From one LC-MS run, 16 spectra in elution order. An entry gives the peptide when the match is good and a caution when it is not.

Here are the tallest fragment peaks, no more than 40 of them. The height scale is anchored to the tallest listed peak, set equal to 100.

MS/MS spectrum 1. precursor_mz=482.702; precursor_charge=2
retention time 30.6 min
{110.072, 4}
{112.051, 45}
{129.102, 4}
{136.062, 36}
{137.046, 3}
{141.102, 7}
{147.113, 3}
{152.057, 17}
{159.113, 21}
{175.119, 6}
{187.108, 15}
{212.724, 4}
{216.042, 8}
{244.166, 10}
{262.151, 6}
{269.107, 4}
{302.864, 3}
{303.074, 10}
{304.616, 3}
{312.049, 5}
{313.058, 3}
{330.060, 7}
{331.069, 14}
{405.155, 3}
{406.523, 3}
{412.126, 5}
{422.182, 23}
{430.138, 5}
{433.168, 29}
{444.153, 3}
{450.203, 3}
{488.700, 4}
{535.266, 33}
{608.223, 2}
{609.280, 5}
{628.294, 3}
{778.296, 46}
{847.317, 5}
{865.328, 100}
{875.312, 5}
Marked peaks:
ion	m/z
y1 +R	175.119
y2 +S	262.151
y3 +C(cam)	422.182
y4 +I	535.266
y5 +Y(ph)	778.296
y6 +S	865.328
y6²⁺	433.168
b2 +VS	187.108
b3 +Y(ph)	430.138
y3-NH3	405.155
y6-H2O	847.317
b3-H2O	412.126
a2	159.113
SY(ph)-CO internal	303.074
SY(ph)-H2O internal	313.058
SY(ph) internal	331.069
SY(ph)I internal	444.153
imm Y(ph)	216.042
Top hit: VSY(ph)IC(cam)SR 99%
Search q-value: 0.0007

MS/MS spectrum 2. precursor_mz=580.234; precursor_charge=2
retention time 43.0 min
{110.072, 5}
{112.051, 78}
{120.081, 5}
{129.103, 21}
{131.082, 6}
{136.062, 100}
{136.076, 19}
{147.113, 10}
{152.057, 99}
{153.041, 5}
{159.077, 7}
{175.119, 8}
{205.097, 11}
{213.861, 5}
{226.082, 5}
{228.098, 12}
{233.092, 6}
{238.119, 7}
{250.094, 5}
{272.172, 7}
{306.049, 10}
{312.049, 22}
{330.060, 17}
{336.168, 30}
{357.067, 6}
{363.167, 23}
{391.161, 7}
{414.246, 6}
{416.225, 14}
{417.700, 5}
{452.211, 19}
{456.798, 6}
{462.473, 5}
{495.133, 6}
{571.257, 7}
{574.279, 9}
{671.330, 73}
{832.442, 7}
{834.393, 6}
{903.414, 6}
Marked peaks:
ion	m/z
y1 +R	175.119
y2 +P	272.172
y4 +AA	414.246
y5 +C(cam)	574.279
y6 +P	671.330
y6²⁺	336.168
y7 +Y	834.393
y7²⁺	417.700
b2 +SA	159.077
y8-H3PO4	903.414
y8-H3PO4²⁺	452.211
b3-H3PO4	228.098
b4-H3PO4	391.161
a2	131.082
imm Y	136.076
Top hit: SAS(ph)YPC(cam)AAPR 99%
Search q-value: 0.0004
Organism: Homo sapiens

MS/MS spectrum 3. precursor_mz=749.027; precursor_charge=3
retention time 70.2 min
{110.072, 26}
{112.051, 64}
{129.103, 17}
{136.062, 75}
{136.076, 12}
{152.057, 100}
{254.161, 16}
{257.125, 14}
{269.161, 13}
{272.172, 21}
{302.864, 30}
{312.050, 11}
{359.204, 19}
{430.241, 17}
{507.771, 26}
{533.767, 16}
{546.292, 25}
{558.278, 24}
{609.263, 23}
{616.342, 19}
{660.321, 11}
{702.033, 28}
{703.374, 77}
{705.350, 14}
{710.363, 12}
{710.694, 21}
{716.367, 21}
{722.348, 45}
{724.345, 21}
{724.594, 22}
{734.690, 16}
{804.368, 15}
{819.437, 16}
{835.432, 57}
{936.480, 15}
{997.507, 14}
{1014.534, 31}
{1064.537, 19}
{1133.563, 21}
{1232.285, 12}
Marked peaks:
ion	m/z
y2 +PR	272.172
y3 +S	359.204
y4 +A	430.241
y6 +SV	616.342
y7 +S	703.374
b6	609.263
b7 +I	722.348
b8 +I	835.432
b9 +T	936.480
b10 +Q	1064.537
y2-H2O	254.161
b11-H3PO4	1133.563
imm H	110.072
Top hit: VDHGAEIITQS(ph)PGRSSVASPR as its M+1 isotope 65%; else VDHGAEIITQ(deam)S(ph)PGRSSVASPR 10%; else VDHGAEIITQSPGRS(ph)SVASPR as its M+1 isotope 10%
Organism: Homo sapiens

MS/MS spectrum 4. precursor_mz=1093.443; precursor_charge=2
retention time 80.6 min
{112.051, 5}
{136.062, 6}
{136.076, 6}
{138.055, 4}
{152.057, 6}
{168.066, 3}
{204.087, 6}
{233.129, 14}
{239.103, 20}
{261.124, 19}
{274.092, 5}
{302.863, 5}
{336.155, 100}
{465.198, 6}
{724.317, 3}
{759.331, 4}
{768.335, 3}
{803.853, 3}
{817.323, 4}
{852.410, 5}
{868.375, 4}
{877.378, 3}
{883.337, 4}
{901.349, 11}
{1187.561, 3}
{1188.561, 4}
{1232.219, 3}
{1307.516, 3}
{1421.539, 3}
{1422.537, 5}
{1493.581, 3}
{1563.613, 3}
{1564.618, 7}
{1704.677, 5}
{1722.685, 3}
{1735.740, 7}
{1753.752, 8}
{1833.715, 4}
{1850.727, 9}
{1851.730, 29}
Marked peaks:
ion	m/z
y2 +YG	239.103
y3 +P	336.155
y4 +E	465.198
y12	1187.561
b13	1421.539
b15 +AA	1563.613
b18 +SAE	1850.727
b9-H3PO4	901.349
PY-CO internal	233.129
PY internal	261.124
imm Y	136.076
y12 M+1	1188.561
b13 M+1	1422.537
Top hit: TATC(cam)HSSSS(ph)PPIDAASAEPYG 45%; else TATC(cam)HSSS(ph)SPPIDAASAEPYG 15%; else TATC(cam)HSS(ph)SSPPIDAASAEPYG 10%; else TATC(cam)HS(ph)SSSPPIDAASAEPYG 10%
Positional isomers that this scan does not fully resolve.

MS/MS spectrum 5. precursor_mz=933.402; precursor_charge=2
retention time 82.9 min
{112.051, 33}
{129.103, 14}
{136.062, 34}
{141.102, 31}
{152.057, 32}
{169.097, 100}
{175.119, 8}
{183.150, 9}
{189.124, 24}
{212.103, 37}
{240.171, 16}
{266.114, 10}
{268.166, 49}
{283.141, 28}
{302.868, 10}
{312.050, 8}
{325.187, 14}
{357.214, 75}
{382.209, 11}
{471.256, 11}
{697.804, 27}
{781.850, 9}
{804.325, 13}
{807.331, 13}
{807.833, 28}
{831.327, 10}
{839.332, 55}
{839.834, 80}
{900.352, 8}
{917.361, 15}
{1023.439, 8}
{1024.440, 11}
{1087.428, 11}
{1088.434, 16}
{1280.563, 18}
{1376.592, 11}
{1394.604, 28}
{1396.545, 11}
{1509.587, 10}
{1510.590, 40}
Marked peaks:
ion	m/z
y2 +VA	189.124
y4 +PA	357.214
y5 +N	471.256
b11	917.361
b16	1509.587
b13-H3PO4	1087.428
Top hit: EAAGGNDSSGATS(ph)PINPAVA 80%; else EAAGGNDSSGAT(ph)SPINPAVA 10%
Positional isomers that this scan does not fully resolve.
Organism: Homo sapiens

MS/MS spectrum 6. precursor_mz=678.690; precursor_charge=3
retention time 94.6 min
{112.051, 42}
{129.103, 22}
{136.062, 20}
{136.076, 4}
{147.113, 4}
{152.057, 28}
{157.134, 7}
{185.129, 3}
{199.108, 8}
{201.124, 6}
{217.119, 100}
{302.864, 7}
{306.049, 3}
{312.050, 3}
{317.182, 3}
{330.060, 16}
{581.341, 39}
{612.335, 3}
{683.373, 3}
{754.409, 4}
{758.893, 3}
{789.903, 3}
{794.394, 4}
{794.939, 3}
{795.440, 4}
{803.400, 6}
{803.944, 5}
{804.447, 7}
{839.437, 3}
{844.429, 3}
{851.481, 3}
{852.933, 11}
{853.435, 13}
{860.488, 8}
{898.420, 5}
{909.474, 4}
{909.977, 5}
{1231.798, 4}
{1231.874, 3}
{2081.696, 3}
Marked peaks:
ion	m/z
y2 +PT	217.119
b3 +STK	317.182
b15²⁺	803.400
b16²⁺ +V	852.933
b17²⁺ +I	909.474
y2-H2O	199.108
y14-NH3²⁺	758.893
b7-H3PO4	683.373
b15-H3PO4²⁺	754.409
b15-H2O²⁺	794.394
b16-H3PO4²⁺	803.944
b17-H3PO4²⁺	860.488
PQSSLV internal	612.335
b16-H3PO4²⁺ M+1	804.447
b16²⁺ M+1	853.435
b17²⁺ M+1	909.977
Top hit: STKPSLS(ph)PSKPQSSLVIPT 55%; else STKPSLSPSKPQS(ph)SLVIPT 10%; else STKPS(ph)LSPSKPQSSLVIPT 10%; else STKPSLSPSKPQSS(ph)LVIPT 5%
Positional isomers that this scan does not fully resolve.

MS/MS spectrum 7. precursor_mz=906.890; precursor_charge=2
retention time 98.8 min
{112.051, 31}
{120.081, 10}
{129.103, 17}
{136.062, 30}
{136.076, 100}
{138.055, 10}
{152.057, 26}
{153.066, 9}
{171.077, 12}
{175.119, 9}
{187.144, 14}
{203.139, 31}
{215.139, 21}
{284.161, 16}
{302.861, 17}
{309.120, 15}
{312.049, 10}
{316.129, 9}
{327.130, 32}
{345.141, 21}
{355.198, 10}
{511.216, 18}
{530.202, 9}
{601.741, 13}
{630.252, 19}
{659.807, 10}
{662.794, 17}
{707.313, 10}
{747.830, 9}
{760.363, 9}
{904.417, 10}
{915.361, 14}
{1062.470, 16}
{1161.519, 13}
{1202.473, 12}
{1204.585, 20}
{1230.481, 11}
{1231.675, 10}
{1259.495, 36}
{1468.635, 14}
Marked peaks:
ion	m/z
y2 +LA	203.139
y12	1204.585
y14 +PS(ph)	1468.635
b3 +ESQ	345.141
b11	1202.473
b12 +G	1259.495
b3-H2O	327.130
b5-H3PO4	511.216
b9-H3PO4	904.417
b12-H3PO4	1161.519
TL-CO internal	187.144
TL internal	215.139
PS(ph)PPA internal	530.202
imm Y	136.076
Top hit: ESQPS(ph)PPAQEAGYSTLA 85%
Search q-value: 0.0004
Organism: Homo sapiens

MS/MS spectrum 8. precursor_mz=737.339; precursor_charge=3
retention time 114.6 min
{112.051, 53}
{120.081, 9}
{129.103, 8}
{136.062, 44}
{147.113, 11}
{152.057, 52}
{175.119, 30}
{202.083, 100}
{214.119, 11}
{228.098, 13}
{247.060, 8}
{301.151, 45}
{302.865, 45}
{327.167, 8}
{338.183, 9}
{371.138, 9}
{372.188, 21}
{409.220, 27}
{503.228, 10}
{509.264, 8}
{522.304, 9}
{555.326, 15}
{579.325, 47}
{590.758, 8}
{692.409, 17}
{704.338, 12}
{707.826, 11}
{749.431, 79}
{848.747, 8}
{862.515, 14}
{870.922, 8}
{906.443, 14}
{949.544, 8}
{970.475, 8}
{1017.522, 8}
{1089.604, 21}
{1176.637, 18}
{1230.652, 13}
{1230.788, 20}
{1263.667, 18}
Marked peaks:
ion	m/z
y1 +R	175.119
y2 +Y	338.183
y3 +A	409.220
y4 +L	522.304
y5 +G	579.325
y6 +L	692.409
y7 +G	749.431
y8 +L	862.515
y9 +S	949.544
b2 +SN	202.083
b3 +V	301.151
b4 +A	372.188
y11-H3PO4	1089.604
y12-H3PO4	1176.637
y13-H3PO4	1263.667
p-H3PO4³⁺	704.338
NV internal	214.119
Top hit: SNVASSAAC(cam)SSAS(ph)SLGLGLAYR as its M+1 isotope 85%; else SNVASSAAC(cam)SSASS(ph)LGLGLAYR as its M+1 isotope 10%; else SNVASSAAC(cam)SS(ph)ASSLGLGLAYR as its M+1 isotope 5%
Positional isomers that this scan does not fully resolve.
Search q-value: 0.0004
Organism: Homo sapiens

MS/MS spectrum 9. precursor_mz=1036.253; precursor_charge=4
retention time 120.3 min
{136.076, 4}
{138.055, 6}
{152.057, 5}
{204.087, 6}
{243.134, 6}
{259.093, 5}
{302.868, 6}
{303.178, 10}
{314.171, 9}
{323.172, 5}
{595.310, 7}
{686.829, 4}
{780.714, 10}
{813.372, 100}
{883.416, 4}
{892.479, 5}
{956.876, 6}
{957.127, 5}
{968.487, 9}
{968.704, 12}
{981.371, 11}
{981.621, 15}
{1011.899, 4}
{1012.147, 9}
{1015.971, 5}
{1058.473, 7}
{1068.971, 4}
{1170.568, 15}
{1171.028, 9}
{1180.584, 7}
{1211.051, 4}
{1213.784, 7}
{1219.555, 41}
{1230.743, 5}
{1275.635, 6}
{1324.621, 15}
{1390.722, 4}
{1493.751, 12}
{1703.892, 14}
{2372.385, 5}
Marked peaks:
ion	m/z
y2 +QR	303.178
y9	968.487
y19²⁺	1058.473
y21²⁺ +PQ	1171.028
y22²⁺ +P	1219.555
y22³⁺	813.372
y24²⁺ +PL	1324.621
y24³⁺	883.416
b2 +LE	243.134
b3 +A	314.171
b6 +PPS	595.310
b9 +PSL	892.479
b16	1493.751
b18 +PL	1703.892
y22-H3PO4²⁺	1170.568
y22-NH3²⁺	1211.051
y24-H3PO4²⁺	1275.635
PPQ internal	323.172
Top hit: LEAPPSPSLGSGLGTEPLPPQPTEPSSPERS(ph)PPSPATDQR as its M+1 isotope 40%; else LEAPPSPSLGSGLGTEPLPPQPTEPSS(ph)PERSPPSPATDQR as its M+1 isotope 25%; else LEAPPSPSLGSGLGTEPLPPQPTEPS(ph)SPERSPPSPATDQR as its M+1 isotope 10%; else LEAPPSPSLGSGLGTEPLPPQPT(ph)EPSSPERSPPSPATDQR as its M+1 isotope 10%
Positional isomers that this scan does not fully resolve.
Organism: Homo sapiens

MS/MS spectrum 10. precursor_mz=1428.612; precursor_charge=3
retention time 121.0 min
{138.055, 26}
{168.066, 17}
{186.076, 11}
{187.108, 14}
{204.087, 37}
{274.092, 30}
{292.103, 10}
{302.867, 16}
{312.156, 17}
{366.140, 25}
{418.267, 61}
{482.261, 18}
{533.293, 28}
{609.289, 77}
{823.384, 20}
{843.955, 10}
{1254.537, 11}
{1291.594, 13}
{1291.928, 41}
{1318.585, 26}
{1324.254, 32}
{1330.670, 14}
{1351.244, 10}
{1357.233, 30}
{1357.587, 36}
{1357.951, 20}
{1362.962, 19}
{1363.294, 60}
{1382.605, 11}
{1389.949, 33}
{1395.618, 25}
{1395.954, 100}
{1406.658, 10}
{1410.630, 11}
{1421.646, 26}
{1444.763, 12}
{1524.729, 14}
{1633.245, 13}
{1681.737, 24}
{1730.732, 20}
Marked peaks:
ion	m/z
y4	418.267
y5 +D	533.293
y14	1444.763
y16²⁺ +NK	843.955
y30²⁺	1730.732
b3 +DVP	312.156
b5 +LG	482.261
b8 +PED	823.384
b13	1421.646
y25-H3PO4²⁺	1382.605
y30-H3PO4²⁺	1681.737
a2	187.108
p-H3PO4³⁺	1395.618
PLGPED internal	609.289
p-H3PO4³⁺ M+1	1395.954
Top hit: DVPLGPEDPKEEDGS(ph)FDYS(ph)DEDNKPLQGSQTSLDGTIK as its M+1 isotope 10%; else DVPLGPEDPKEEDGS(ph)FDYSDEDNKPLQGSQTS(ph)LDGTIK as its M+1 isotope 5%; else DVPLGPEDPKEEDGS(ph)FDYSDEDNKPLQGS(ph)QTSLDGTIK as its M+1 isotope 5%; else DVPLGPEDPKEEDGSFDYS(ph)DEDNKPLQGSQTS(ph)LDGTIK as its M+1 isotope 5%
Positional isomers that this scan does not fully resolve.

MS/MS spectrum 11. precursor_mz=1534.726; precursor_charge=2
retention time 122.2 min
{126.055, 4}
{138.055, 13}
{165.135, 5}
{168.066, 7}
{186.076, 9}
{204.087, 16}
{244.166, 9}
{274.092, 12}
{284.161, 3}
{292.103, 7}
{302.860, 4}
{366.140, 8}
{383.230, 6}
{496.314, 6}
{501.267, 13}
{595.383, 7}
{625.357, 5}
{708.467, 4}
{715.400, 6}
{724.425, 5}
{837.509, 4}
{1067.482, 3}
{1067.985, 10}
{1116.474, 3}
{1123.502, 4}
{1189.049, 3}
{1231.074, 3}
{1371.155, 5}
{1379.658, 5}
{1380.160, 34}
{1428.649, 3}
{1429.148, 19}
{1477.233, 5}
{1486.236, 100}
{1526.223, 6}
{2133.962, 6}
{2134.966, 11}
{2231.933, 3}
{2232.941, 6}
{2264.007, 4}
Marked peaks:
ion	m/z
y2 +PK	244.166
y5 +GAE	501.267
y7 +TI	715.400
y20	2231.933
y20²⁺	1116.474
y26²⁺	1428.649
b5	496.314
b6 +V	595.383
b7 +I	708.467
b8 +E	837.509
y20-H3PO4	2133.962
y20-H3PO4²⁺	1067.482
y26-H3PO4²⁺	1379.658
p-NH3²⁺	1526.223
PSV internal	284.161
PSVV internal	383.230
PSVVIE internal	625.357
y20-H3PO4 M+1	2134.966
y20 M+1	2232.941
Top hit: VIPSVVIEPAS(ph)N(deam)HEEEGENEITIGAEPK 45%; else VIPSVVIEPAS(ph)NHEEEGEN(deam)EITIGAEPK 40%
Organism: Homo sapiens

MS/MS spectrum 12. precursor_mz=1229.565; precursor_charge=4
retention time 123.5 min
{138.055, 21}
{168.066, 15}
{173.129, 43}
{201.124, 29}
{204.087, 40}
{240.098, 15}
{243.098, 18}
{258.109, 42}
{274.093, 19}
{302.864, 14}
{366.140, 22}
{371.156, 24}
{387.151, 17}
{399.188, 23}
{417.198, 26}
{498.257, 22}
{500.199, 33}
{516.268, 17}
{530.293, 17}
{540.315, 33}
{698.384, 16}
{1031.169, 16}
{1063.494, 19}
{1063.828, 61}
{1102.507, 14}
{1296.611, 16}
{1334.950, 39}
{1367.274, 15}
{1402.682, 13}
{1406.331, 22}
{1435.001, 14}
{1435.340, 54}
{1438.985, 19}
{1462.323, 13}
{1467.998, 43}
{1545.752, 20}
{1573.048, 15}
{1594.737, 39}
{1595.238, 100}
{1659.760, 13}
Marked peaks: none made
Top hit: unidentified

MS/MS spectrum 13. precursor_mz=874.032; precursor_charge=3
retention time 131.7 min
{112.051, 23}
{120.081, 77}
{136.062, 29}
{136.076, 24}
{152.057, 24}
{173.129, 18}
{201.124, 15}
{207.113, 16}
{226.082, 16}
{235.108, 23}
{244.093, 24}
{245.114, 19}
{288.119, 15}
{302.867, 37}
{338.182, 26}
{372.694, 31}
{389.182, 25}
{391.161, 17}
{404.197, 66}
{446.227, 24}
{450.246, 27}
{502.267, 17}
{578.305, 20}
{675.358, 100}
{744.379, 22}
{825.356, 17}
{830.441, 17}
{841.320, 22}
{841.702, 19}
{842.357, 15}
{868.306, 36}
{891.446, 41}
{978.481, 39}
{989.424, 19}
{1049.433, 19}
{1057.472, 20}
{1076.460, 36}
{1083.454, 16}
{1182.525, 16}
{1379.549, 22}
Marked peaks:
ion	m/z
y4	450.246
y6 +GA	578.305
y7 +P	675.358
y7²⁺	338.182
y8 +S(ph)	842.357
y9 +F	989.424
y10 +S	1076.460
b10	1049.433
y8-H3PO4	744.379
y8-H3PO4²⁺	372.694
y9-H3PO4	891.446
y9-H3PO4²⁺	446.227
y10-H3PO4	978.481
y21-H3PO4²⁺	1057.472
b3-H2O	244.093
b4-H2O	391.161
b14-H2O	1379.549
SF-CO internal	207.113
SF internal	235.108
SFPG internal	389.182
imm F	120.081
Top hit: SSSFPGHSDFSSSSFSFS(ph)PGAGAFR 90%
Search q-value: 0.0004
Organism: Homo sapiens

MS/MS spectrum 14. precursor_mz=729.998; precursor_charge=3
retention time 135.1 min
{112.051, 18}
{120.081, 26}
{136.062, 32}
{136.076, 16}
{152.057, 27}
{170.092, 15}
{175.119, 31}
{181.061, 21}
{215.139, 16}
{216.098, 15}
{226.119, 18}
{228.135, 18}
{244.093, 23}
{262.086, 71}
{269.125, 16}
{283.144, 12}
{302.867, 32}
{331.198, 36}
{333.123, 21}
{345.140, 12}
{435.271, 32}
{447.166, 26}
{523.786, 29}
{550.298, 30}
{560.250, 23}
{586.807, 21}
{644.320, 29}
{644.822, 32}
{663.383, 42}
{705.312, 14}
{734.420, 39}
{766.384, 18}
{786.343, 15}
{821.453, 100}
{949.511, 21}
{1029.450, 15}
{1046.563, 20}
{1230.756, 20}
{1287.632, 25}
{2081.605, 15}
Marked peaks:
ion	m/z
y1 +R	175.119
y3 +FI	435.271
y4 +D	550.298
y5 +L	663.383
y6 +A	734.420
y7 +S	821.453
y8 +Q	949.511
y9 +P	1046.563
y9²⁺	523.786
b2 +NM(ox)	262.086
b3 +A	333.123
b4 +N	447.166
b5 +L	560.250
y11-H3PO4²⁺	586.807
y12-H3PO4	1287.632
y12-H3PO4²⁺	644.320
b3-CH4SO	269.125
b8-NH3	786.343
QS internal	216.098
PQ internal	226.119
NL internal	228.135
imm F	120.081
y12-H3PO4²⁺ M+1	644.822
Top hit: NM(ox)ANLSGVN(deam)GS(ph)PQSALDFIR 90%
Organism: Homo sapiens

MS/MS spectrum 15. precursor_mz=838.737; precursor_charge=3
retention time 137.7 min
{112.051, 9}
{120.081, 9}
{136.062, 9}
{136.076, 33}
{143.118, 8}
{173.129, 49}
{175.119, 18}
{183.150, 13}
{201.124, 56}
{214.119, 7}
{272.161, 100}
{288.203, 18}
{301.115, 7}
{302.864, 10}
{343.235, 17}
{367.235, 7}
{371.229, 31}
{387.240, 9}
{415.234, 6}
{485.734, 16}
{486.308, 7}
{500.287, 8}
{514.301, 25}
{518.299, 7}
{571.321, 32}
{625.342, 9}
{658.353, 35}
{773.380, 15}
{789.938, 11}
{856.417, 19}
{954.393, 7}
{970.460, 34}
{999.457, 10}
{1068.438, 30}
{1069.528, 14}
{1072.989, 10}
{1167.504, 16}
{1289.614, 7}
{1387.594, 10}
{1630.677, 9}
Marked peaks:
ion	m/z
y1 +R	175.119
y2 +L	288.203
y4 +PE	514.301
y5 +G	571.321
y6 +S	658.353
y7 +D	773.380
y8 +T(ph)	954.393
y9 +N	1068.438
y10 +V	1167.504
y12 +GY	1387.594
y14 +NE	1630.677
b2 +SI	201.124
b3 +A	272.161
b4 +V	371.229
b5 +F	518.299
y8-H3PO4	856.417
y9-H3PO4²⁺	485.734
y10-H3PO4	1069.528
y12-H3PO4	1289.614
b5-H2O	500.287
a2	173.129
a4	343.235
VN internal	214.119
NEG internal	301.115
GPIV internal	367.235
FGPI internal	415.234
imm F	120.081
imm Y	136.076
Top hit: SIAVFGPIVNEGYVNT(ph)DSGPELR 98%
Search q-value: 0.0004
Organism: Homo sapiens

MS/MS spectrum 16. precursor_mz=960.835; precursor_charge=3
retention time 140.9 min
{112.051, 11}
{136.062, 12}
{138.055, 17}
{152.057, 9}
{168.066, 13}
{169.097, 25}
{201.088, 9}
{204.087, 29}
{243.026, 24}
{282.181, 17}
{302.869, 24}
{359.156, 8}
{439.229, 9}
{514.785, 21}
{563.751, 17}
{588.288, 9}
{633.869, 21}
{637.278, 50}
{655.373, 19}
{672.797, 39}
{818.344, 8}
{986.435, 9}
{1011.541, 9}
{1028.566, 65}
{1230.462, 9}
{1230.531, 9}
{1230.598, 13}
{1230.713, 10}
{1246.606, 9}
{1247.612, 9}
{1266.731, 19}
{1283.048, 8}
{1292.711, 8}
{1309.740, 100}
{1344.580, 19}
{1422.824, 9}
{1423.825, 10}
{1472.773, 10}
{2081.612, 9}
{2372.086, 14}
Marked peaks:
ion	m/z
y8	1028.566
y8²⁺	514.785
y11 +PAL	1309.740
y11²⁺	655.373
y12 +L	1422.824
b8	818.344
b10 +PA	986.435
b14	1344.580
y8-NH3	1011.541
y11-NH3	1292.711
b5-H3PO4	439.229
b14-H3PO4	1246.606
b16-H3PO4	1472.773
PA internal	169.097
AE internal	201.088
LPA internal	282.181
ASAE internal	359.156
b14-H3PO4 M+1	1247.612
y12 M+1	1423.825
Top hit: VAAQS(ph)PPSPASAEALLPALPLRN(deam)FPQR as its M+1 isotope 55%; else VAAQS(ph)PPSPASAEALLPALPLRNFPQ(deam)R as its M+1 isotope 10%

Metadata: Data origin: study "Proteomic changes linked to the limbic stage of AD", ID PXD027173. The sample comes from Homo sapiens. Recorded for this sample: material: brain tissue, entorhinal cortex; clinical group: Alzheimer's disease (Braak stage III-IV); extract: Fe(III)-IMAC phosphopeptide enrichment. The protease here was trypsin. Tandem mass spectra were obtained on Q Exactive HF by means of HCD fragmentation.